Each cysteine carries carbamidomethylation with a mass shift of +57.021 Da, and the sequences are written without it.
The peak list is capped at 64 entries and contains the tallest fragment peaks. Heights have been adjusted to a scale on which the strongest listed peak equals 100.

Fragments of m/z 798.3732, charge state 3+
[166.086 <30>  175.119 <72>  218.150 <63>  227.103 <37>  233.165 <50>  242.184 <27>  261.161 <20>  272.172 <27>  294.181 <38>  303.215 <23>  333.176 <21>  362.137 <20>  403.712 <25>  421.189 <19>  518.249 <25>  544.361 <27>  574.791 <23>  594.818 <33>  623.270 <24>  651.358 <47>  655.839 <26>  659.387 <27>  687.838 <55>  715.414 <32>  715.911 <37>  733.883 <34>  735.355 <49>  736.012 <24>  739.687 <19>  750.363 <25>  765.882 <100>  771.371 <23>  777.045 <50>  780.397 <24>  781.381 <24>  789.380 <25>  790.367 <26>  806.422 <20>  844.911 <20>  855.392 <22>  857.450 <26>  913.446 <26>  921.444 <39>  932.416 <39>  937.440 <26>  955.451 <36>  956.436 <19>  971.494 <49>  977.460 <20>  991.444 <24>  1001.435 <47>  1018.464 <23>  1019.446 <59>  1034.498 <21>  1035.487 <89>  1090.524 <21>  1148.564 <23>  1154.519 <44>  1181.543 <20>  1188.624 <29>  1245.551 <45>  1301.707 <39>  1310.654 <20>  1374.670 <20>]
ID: IFCM[+15.9949]HGGLSPELNDM[+15.9949]DQIKR, probability 0.99
Chemical formula: C100H161N29O33S3; Theoretical neutral mass: 2392.0974 Da; Error: +0.2 ppm; Bond coverage: 14 of 19; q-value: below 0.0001; Protein's organism: Ectocarpus siliculosus; Order not shown by the fragments: I1-F2, G6-L8, P10-E11, Q17-I18
Fragment assignments: y1 = 175.119, y2 = 303.215, y4 = 544.361, y5 = 659.387, y6 = 806.422, y6++ = 403.712, y7 = 921.444, y8 = 1035.487, y8++ = 518.249, y9 = 1148.564, y9++ = 574.791, y11 = 1374.670, y11++ = 687.838, y15++ = 844.911, y16++ = 913.446, b2 = 261.161, b3 = 421.189, b8 = 932.416, b9 = 1019.446, b11 = 1245.551, b11++ = 623.270, y6-NH3 = 789.380, y7-CH4SO = 857.450, y8-CH4SO = 971.494, y8-NH3 = 1018.464, y11-CH4SO++ = 655.839, b9-CH4SO = 955.451, b9-H2O = 1001.435, b11-CH4SO = 1181.543, a2 = 233.165, a9 = 991.444, prec-CH4SO+++ = 777.045, PE internal = 227.103, IK internal = 242.184

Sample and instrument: Material from Ectocarpus siliculosus was analysed. Sample details: strain: Ec32; material: histones from isolated nuclei; extract: acid-extracted histones, SDS-PAGE gel band, protease digest. The proteins underwent trypsin digestion. The measurements used Q Exactive HF-X as the mass spectrometer and HCD for fragmentation.